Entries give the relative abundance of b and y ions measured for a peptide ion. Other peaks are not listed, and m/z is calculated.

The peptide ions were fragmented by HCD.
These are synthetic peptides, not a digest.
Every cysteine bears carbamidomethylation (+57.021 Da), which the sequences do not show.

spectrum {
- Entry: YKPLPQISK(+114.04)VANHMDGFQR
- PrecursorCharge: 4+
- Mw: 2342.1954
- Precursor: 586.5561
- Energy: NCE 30
m/z (Th)|Abund|Ion
175.119|50|y1
292.166|180|b2
303.178|10|y2
364.211|40|b6^2+
392.186|20|y10^3+
445.701|30|y7^2+
485.277|20|b12^3+
501.909|40|y12^3+
502.302|40|b4
502.722|30|y8^2+
507.267|100|y4
538.241|50|y9^2+
539.604|20|y13^3+
582.290|10|y14^3+
587.775|100|y10^2+
614.641|1000|y15^3+
622.294|100|y5
652.335|60|y16^3+
684.686|240|y17^3+
708.844|100|y11^2+
727.414|100|b6
752.360|390|y12^2+
753.335|140|y6
808.902|250|y13^2+
872.931|40|y14^2+
921.457|490|y15^2+
977.999|20|y16^2+
1004.437|20|y8
1075.474|30|y9
1174.542|20|y10
}

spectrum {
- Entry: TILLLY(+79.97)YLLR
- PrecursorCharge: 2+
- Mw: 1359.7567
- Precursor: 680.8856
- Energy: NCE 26
m/z (Th)|Abund|Ion
175.119|320|y1
215.139|750|b2
288.203|290|y2
328.223|550|b3
441.307|90|b4
460.736|80|y6^2+
517.278|120|y7^2+
573.820|340|y8^2+
807.380|670|y5
920.464|920|y6
1033.548|1000|y7
1146.632|760|y8
}

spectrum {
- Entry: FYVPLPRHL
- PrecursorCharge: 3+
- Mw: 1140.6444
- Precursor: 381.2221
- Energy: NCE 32
m/z (Th)|Abund|Ion
132.102|10|y1
261.661|50|y4^2+
269.161|50|y2
311.139|120|b2
318.203|20|y5^2+
366.729|130|y6^2+
410.207|20|b3
425.262|20|y3
522.315|1000|y4
635.399|150|y5
732.452|450|y6
}

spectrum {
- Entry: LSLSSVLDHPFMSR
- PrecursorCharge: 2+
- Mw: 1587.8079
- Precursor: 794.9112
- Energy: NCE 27
m/z (Th)|Abund|Ion
175.119|130|y1
201.123|220|b2
262.151|100|y2
314.207|40|b3
393.191|110|y3
401.239|120|b4
488.271|50|b5
501.745|60|y8^2+
540.260|70|y4
587.340|120|b6
594.795|210|y10^2+
637.313|1000|y5
638.311|650|y11^2+
694.853|500|y12^2+
700.424|40|b7
738.369|400|y13^2+
774.372|860|y6
815.451|140|b8
889.398|620|y7
952.510|320|b9
1002.483|840|y8
1101.551|280|y9
1188.583|350|y10
1275.615|380|y11
1327.672|40|b12
1388.699|60|y12
}

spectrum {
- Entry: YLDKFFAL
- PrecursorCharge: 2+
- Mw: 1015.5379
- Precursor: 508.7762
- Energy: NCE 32
m/z (Th)|Abund|Ion
132.102|920|y1
203.139|450|y2
277.155|360|b2
350.207|50|y3
392.182|120|b3
497.276|60|y4
520.277|130|b4
625.371|150|y5
667.345|250|b5
740.398|1000|y6
814.413|320|b6
853.482|350|y7
885.451|260|b7
}

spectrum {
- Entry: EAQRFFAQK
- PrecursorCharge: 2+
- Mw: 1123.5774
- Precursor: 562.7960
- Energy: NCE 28
m/z (Th)|Abund|Ion
147.113|850|y1
201.087|70|b2
275.171|300|y2
316.661|10|b5^2+
329.146|20|b3
346.208|370|y3
390.195|70|b6^2+
425.714|120|b7^2+
462.756|130|y7^2+
485.247|150|b4
489.743|90|b8^2+
493.277|140|y4
498.275|380|y8^2+
632.315|170|b5
640.345|100|y5
779.383|470|b6
796.446|80|y6
850.421|1000|b7
924.505|90|y7
978.479|880|b8
}